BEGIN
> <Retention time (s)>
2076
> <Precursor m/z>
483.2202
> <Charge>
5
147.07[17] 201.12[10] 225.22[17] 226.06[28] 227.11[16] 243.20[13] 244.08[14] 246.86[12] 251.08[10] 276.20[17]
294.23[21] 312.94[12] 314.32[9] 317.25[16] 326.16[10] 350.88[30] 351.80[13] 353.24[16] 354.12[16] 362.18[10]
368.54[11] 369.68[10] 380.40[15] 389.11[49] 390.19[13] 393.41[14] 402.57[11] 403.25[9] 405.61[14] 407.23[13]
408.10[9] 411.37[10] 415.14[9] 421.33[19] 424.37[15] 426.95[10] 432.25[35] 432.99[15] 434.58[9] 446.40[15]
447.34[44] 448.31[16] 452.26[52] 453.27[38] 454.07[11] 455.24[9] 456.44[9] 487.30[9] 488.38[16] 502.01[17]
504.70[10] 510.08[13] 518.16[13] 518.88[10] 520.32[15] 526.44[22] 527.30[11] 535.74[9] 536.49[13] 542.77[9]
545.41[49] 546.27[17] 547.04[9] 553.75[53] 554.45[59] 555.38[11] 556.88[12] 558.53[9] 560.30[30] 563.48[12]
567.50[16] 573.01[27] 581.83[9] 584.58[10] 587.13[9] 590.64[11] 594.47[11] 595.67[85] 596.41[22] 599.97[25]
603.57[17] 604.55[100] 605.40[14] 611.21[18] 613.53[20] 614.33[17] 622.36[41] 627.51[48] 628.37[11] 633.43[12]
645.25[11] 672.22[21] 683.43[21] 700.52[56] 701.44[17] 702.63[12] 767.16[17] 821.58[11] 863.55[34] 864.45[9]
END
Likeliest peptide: no peptide assigned
Neutral mass: 2411.065 Da

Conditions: In terms of species, the sample is from Ovis aries. The sample: strain: Ile-de-France; material: granulosa cells from preovulatory follicles; fraction: gel band 2. Cleavage enzyme: trypsin. Note that the instrument was LTQ Orbitrap Velos. Fragment m/z values are accurate only to about 0.5.